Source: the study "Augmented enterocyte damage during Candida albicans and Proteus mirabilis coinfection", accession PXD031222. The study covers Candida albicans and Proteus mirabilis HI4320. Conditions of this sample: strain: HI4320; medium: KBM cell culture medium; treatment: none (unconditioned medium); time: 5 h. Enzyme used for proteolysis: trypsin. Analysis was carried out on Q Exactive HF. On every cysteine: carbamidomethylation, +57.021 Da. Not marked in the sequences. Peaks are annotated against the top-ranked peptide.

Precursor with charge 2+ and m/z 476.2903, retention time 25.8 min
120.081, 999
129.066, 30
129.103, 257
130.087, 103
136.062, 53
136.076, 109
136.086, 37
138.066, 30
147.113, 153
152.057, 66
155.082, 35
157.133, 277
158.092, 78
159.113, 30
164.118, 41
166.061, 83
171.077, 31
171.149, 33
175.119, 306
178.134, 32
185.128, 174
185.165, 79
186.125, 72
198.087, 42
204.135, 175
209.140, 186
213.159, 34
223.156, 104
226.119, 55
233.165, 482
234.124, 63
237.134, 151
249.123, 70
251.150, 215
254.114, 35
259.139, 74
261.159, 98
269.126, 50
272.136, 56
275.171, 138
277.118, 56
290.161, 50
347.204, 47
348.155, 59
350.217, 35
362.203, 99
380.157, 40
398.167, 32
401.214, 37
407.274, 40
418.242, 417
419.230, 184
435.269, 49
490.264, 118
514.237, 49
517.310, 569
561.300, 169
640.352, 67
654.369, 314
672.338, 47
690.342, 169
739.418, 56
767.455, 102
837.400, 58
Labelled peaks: {"175.119": "y1 +R", "347.204": "y3 +AT", "418.242": "y4 +A", "517.310": "y5 +V", "654.369": "y6 +H", "767.455": "y7 +L", "185.128": "b2 +AL", "435.269": "b4 +LH", "158.092": "y1-NH3", "259.139": "y2-NH3", "401.214": "y4-NH3", "157.133": "a2", "407.274": "a4", "350.217": "internal LHV"}
Top candidate: ALLHVAATR
Match confidence: very high
Next best: n/a
Mods: none
Theoretical neutral mass: 950.5661 Da
Precursor mass error: -0.1 ppm
Share of listed intensity explained: 31%
Protein match: DNA 3'-5' helicase (PMI2477, B4EWU4)
Taxon: Proteus mirabilis
Neutral mass: 950.566 Da
Apparently also in the isolation window: LFEAAGSAGK [z=2] - y1 147.113, y2 204.135, b2 261.159, y3 275.171, y4 362.203, y6 490.264, y7 561.300, y8 690.342